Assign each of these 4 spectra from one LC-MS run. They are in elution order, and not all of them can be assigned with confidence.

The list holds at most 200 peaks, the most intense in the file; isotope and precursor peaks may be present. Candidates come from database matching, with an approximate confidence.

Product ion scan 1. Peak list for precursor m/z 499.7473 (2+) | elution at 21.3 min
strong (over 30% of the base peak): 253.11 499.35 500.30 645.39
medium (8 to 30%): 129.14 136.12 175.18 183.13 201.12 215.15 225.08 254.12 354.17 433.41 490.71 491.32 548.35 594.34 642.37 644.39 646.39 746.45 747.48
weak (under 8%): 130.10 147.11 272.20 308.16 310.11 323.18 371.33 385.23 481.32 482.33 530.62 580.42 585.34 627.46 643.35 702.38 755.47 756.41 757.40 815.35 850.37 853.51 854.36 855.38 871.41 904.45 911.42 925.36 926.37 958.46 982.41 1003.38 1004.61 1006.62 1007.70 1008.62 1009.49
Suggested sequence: no confident match
Measured neutral mass: 997.480 Da

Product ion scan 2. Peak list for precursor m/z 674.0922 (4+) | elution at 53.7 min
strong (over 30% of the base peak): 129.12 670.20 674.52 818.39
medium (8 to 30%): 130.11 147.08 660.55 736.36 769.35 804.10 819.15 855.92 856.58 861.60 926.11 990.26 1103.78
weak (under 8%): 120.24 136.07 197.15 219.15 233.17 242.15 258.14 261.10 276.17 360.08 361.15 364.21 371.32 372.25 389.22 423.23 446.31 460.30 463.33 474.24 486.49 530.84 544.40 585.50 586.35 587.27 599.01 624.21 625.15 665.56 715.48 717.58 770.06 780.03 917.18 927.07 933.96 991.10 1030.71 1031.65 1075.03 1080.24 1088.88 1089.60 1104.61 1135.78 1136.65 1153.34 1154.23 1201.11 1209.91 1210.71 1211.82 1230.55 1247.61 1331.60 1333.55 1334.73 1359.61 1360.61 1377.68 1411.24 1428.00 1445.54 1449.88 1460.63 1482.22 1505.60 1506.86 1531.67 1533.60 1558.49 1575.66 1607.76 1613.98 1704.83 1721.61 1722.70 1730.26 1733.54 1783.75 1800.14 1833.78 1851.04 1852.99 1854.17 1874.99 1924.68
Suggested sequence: unknown
Measured neutral mass: 2692.340 Da

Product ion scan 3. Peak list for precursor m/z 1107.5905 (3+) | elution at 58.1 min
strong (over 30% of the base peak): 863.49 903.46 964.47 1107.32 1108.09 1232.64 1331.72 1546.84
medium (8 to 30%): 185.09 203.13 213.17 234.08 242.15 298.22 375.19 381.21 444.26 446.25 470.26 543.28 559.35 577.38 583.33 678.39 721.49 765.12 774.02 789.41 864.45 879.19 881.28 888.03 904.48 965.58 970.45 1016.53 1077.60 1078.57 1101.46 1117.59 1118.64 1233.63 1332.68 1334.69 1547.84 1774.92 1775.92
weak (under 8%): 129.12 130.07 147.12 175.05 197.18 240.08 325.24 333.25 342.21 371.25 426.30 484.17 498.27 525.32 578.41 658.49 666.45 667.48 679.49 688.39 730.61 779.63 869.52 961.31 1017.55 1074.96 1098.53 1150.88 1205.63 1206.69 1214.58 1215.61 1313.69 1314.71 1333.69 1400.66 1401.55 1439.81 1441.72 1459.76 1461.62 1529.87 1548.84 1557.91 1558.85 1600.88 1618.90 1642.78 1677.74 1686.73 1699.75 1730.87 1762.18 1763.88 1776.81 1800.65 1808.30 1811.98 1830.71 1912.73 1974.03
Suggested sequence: unknown
Measured neutral mass: 3319.750 Da

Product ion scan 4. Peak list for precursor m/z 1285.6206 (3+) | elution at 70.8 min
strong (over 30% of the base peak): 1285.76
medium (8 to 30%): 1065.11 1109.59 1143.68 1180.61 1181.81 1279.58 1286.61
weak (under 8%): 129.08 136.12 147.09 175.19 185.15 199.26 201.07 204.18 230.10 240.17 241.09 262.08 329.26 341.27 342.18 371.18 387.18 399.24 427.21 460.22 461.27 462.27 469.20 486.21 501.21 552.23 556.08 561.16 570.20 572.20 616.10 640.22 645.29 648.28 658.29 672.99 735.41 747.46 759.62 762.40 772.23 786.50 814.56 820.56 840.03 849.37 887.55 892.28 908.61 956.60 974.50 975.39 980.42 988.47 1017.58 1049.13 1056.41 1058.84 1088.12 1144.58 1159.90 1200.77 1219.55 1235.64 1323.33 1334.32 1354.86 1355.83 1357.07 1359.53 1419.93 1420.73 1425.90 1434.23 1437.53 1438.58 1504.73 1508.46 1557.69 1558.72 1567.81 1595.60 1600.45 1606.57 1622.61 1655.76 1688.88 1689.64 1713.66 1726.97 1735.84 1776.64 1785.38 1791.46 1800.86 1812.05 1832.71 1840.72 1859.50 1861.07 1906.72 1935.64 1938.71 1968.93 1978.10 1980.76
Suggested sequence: not identified
Measured neutral mass: 3853.840 Da

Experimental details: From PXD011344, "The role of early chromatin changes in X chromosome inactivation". Origin (species): Mus musculus. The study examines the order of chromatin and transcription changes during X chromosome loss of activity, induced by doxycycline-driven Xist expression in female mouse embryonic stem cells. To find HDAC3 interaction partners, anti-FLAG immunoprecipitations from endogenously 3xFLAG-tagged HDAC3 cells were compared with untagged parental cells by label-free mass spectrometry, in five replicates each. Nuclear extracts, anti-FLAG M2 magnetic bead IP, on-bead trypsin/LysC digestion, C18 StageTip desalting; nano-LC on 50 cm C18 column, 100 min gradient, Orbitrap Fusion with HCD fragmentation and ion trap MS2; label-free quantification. The sample: strain: TX1072 female embryonic stem cell line or derived clone; material: embryonic stem cell nuclear extract; extract: anti-FLAG immunoprecipitation, on-bead digest. The peptides come from proteins digested with trypsin. Acquisition details: instrument Orbitrap Fusion, fragmentation HCD. The fragment scans are low resolution (about ±0.5 m/z).